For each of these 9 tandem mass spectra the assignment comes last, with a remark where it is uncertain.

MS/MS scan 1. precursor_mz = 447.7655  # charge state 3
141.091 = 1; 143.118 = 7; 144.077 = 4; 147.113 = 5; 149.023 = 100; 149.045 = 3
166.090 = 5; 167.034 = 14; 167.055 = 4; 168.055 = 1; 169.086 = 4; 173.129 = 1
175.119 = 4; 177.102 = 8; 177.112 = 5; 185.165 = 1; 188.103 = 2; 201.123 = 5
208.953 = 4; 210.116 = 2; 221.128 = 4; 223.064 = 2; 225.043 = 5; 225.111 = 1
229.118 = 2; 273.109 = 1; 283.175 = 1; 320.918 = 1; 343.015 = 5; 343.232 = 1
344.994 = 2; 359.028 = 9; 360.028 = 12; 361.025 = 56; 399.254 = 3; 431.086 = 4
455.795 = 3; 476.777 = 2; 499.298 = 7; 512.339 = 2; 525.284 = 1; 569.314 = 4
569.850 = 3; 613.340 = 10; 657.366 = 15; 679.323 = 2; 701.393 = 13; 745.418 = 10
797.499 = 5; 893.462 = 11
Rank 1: unidentified

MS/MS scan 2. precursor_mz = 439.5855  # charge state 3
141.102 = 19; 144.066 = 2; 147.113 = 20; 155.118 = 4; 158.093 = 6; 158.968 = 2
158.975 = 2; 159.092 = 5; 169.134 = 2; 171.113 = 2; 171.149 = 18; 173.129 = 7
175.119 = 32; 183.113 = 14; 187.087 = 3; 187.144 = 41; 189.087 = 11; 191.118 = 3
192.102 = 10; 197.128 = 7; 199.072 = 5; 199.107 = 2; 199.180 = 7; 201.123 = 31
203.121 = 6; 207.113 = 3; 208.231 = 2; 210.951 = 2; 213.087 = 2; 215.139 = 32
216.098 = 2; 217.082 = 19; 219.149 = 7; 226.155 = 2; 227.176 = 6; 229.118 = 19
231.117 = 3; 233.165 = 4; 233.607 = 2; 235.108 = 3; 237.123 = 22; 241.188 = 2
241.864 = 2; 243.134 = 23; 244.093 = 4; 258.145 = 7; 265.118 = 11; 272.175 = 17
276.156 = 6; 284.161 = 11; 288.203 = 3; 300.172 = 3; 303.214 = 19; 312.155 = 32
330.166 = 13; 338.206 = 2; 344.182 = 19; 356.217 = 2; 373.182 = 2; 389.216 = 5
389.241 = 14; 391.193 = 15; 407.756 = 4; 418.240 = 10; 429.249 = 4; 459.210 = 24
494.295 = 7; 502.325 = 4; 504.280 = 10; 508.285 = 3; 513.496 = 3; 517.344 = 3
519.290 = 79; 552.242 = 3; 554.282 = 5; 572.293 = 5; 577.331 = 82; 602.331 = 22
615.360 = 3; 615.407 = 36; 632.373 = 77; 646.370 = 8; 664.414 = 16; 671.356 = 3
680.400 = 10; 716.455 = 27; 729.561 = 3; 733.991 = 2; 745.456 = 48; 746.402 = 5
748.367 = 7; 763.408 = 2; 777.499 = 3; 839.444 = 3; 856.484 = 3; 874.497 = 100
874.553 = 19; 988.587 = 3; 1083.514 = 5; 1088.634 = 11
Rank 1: not identified

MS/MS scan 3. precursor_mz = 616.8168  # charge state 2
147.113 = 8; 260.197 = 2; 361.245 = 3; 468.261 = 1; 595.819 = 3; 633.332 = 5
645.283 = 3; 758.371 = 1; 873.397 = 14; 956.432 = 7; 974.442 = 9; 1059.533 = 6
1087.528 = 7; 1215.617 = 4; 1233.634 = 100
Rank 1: no confident match

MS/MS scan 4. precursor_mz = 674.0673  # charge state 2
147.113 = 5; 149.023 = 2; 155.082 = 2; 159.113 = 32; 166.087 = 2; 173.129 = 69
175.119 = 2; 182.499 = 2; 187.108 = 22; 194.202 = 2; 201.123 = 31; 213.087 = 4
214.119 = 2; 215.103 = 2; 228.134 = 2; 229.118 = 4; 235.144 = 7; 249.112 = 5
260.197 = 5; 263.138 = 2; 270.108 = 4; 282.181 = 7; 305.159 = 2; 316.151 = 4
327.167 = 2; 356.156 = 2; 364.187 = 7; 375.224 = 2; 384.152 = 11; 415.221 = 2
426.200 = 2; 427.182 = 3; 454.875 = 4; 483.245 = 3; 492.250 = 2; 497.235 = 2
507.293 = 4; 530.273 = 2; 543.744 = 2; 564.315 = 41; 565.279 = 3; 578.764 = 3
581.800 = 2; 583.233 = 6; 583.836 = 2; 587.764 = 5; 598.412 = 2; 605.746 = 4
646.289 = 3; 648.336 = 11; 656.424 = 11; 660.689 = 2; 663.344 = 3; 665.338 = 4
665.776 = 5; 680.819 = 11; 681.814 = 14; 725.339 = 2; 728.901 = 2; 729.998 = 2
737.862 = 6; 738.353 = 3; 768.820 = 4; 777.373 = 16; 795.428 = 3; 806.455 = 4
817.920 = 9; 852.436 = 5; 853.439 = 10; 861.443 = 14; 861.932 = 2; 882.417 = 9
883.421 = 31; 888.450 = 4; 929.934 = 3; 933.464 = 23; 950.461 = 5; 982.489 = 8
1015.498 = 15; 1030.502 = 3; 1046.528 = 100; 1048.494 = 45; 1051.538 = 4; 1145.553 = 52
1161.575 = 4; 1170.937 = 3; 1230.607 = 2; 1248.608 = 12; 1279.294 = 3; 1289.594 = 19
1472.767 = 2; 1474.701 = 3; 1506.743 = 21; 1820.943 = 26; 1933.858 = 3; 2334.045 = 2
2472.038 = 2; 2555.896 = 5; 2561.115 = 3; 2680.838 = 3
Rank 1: unidentified

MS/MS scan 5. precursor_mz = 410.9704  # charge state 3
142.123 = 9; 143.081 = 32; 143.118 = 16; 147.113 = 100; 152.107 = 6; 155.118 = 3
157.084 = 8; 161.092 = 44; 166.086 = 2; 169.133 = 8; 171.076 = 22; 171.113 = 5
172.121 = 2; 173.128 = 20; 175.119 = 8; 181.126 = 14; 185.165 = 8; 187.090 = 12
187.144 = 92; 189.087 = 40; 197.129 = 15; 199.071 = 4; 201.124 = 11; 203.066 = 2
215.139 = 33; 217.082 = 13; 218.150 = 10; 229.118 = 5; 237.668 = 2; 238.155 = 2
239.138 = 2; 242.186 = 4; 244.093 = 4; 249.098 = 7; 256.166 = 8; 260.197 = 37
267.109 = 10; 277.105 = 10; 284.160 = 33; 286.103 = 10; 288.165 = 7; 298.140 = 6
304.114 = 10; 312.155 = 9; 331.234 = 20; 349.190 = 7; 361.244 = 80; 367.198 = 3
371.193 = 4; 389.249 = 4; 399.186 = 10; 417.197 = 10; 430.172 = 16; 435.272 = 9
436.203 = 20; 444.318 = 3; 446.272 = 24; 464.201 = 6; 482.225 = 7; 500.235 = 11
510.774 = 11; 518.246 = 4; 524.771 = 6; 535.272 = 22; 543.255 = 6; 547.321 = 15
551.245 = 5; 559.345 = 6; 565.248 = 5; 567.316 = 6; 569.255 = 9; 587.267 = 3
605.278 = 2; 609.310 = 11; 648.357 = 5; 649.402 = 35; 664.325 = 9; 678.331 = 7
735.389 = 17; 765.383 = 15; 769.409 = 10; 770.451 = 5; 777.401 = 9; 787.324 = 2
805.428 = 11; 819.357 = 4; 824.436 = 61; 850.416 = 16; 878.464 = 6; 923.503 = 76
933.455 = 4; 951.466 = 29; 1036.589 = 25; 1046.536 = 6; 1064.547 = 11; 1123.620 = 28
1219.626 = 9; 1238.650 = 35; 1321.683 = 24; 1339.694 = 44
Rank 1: no confident match

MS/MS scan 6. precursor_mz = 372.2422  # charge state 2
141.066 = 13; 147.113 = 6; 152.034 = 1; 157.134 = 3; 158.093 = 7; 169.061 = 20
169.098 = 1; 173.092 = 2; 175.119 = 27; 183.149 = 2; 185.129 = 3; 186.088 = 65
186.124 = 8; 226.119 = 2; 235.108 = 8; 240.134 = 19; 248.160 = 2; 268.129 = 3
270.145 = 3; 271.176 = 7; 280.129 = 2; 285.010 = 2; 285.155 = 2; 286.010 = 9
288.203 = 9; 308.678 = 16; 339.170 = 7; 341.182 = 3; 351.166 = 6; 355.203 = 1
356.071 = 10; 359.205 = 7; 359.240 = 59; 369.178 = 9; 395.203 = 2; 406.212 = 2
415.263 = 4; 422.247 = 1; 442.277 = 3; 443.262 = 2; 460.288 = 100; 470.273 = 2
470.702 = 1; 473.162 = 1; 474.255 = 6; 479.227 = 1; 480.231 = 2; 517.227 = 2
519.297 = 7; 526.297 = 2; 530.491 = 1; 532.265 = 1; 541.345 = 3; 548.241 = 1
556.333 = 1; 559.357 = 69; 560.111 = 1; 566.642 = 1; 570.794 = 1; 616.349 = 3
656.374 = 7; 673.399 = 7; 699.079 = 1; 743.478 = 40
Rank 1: unidentified

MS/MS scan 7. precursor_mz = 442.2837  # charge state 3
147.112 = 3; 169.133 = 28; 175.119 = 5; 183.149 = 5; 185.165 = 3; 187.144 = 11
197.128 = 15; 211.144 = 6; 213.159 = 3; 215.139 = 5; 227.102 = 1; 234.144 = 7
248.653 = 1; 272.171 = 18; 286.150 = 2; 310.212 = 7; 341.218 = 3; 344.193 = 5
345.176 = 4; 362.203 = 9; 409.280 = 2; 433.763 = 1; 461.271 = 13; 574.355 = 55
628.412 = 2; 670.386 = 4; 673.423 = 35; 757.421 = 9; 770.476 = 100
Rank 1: none found

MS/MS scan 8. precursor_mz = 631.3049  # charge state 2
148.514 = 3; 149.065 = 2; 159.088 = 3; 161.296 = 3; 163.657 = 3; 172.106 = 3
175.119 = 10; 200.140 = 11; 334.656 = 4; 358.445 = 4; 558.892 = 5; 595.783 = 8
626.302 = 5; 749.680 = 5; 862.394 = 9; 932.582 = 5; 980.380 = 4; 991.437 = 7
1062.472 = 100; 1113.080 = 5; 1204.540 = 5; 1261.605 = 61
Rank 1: AKAEDDNETLR
Confidence: 90%
Close rivals: none close
Calculated monoisotopic mass: 1260.5946 Da
Backbone bonds with an ion: 5 of 10
Marked peaks:
- y1 +R, 175.119
- y7, 862.394
- y8 +E, 991.437
- y9 +A, 1062.472
- y10 2+ +K, 595.783
- b2 +AK, 200.140
- prec, 1261.605

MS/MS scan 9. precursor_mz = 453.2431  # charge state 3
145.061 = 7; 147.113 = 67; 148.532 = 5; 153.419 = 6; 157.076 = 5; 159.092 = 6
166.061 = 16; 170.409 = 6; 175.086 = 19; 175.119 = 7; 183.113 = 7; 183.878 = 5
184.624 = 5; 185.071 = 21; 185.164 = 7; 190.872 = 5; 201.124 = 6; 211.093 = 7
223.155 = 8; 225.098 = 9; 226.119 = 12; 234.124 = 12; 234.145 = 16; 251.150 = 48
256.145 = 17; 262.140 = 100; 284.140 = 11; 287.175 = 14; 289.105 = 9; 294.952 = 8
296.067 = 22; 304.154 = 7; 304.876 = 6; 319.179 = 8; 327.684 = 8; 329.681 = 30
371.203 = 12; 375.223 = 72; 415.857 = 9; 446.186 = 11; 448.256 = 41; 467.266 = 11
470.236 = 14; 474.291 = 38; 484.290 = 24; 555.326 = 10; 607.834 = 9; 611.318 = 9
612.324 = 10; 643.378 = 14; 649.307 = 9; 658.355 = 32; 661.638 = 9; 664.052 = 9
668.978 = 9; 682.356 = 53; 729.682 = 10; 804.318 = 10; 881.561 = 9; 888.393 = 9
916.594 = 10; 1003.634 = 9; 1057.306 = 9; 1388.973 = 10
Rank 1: no reliable match

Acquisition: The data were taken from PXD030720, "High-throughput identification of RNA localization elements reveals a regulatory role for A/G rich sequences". Species sampled: Mus musculus. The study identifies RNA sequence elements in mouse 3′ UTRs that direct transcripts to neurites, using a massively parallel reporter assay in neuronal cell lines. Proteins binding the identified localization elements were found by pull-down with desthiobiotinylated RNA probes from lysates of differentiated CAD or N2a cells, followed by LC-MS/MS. Enzyme used for proteolysis: trypsin. MS/MS acquired on Q Exactive HF. Multiply charged fragments may be listed at their singly charged m/z, since the data were charge-deconvoluted.